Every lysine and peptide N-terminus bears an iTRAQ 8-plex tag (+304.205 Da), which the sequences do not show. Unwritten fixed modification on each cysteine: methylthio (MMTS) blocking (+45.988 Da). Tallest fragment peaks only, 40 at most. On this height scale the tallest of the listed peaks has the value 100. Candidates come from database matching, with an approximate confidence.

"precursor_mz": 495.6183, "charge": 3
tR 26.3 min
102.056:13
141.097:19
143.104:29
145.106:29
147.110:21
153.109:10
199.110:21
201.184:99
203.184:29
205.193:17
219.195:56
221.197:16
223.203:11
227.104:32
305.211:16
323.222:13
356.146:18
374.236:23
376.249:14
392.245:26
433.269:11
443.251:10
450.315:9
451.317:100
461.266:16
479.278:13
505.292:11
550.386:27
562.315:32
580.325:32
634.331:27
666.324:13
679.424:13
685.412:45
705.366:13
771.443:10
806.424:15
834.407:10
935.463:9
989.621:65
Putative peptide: SSTPEEVK [0.99]
Precursor mass error: -0.9 ppm
Cleavages seen: 6 of 7
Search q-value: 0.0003
Organism: Homo sapiens
Precursor neutral mass: 1483.833 Da
Order taken from the database: P4-E5
Peak labels:
102.056 imm. E
305.211 tag ion
356.146 int(PEE)
392.245 b1
451.317 y1
461.266 b2-H2O
479.278 b2
550.386 y2
562.315 b3-H2O
580.325 b3
679.424 y3
806.424 b5
935.463 b6

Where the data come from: The origin of the sample is Homo sapiens. Experimental condition: strain: Calu-3; material: cells. Protease for the digest: trypsin. The data come from TripleTOF 5600.